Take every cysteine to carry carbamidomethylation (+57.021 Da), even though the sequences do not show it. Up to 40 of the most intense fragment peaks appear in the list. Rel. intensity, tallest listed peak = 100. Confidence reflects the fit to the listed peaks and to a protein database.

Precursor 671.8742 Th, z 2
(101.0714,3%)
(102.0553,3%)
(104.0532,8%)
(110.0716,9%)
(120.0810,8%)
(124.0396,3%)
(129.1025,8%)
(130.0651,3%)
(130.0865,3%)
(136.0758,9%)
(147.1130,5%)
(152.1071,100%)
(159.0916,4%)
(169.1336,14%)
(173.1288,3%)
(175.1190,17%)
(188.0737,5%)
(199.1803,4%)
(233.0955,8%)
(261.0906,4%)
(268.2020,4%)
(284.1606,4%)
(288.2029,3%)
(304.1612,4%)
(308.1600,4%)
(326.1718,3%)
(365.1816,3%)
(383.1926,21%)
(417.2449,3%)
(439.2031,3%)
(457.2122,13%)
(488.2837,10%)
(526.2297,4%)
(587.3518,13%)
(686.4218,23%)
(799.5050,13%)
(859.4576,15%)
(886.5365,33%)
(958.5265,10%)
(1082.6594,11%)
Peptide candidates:
- MEK(cr)SIVVAIER - 0.99
Molecular formula: C59H103N15O18S
Precursor mass error: +0.9 ppm
Backbone bonds with an ion: 9 of 10
Protein: Small ribosomal subunit protein uS17 (rpsQ, P0AG65)
Protein positions: 17-27
Observed mass: 1341.734 Da
What each peak is: y1 at 175.1190, y2 at 304.1612, y3 at 417.2449, y4 at 488.2837, y5 at 587.3518, y6 at 686.4218, y7 at 799.5050, y8 at 886.5365, y9 at 1082.6594, b2 at 261.0906, b3 at 457.2122, b3-18 at 439.2031, b4-18 at 526.2297, a2 at 233.0955, imm. E at 102.0553, imm. M at 104.0532

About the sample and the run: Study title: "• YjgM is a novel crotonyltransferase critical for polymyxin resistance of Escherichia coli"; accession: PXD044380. The biological source of the sample is Escherichia coli. The sample: material: whole-cell protein; genotype: wild type; extract: crotonyl-lysine peptide enrichment. Peptides were produced with trypsin as the protease. Tandem mass spectra were obtained on Q Exactive by means of HCD fragmentation.